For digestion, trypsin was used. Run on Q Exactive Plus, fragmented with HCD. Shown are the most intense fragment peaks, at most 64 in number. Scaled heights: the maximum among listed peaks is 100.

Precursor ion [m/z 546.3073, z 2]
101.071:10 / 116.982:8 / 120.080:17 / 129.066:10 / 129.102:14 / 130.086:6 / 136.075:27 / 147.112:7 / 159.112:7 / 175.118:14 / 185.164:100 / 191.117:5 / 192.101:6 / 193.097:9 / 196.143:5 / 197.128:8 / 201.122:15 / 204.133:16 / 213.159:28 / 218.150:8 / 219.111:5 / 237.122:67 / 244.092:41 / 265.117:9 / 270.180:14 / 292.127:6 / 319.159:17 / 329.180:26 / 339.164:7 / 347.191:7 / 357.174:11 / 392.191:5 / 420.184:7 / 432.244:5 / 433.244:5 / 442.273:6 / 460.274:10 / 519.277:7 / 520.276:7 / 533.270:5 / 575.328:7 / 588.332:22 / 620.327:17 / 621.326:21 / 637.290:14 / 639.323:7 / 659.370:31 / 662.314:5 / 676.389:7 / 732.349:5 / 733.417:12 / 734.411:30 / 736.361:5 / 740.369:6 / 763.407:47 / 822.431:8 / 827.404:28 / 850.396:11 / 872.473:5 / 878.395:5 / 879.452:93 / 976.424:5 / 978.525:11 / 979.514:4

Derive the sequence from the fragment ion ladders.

Since the precursor at m/z 546.3073 has charge 2+, its neutral mass is 1090.600 Da.

Stepping through the y ions from the C-terminus, beginning from water plus a proton (19.018):
y1 147.112: +128.094 = K
y2 218.150: +71.038 = A
y3 347.191: +129.041 = E
y4 460.274: +113.083 = L/I
y 588.332: +128.058 = a gap, perhaps Q, or A + G
y 659.370: +71.038 = A
y 822.431: +163.061 = Y
y 879.452: +57.021 = G
y 978.525: +99.073 = V
MH+ - last y ion: 113.08 = L/I

Take a proton (1.007) as the start and read the b series from the N-terminus:
b2 213.159: +212.152 = a gap, perhaps L/I + V
b3 270.180: +57.021 = G
b4 433.244: +163.064 = Y

What the steps support is LVGYA<gap 128.058>LEAK; they leave the rest open. L stands for leucine or isoleucine, which have the same mass.

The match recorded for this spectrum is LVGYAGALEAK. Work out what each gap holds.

GA accounts for the 128.058 gap (calc. 128.059).
Calculated mass 1090.602 Da; observed 1090.600 Da.

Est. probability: 99%
Matched peaks:
- AG-CO internal, 101.071
- AG internal, 129.066
- y1-H2O, 129.102
- y1-NH3, 130.086
- Y immonium, 136.075
- y1, 147.112
- a2, 185.164
- y2-NH3, 201.122
- b2, 213.159
- y2, 218.150
- b3, 270.180
- GYA internal, 292.127
- y3-H2O, 329.180
- y3, 347.191
- b4, 433.244
- y4, 460.274
- y6, 588.332
- y7, 659.370
- y8, 822.431
- y9, 879.452
- y10, 978.525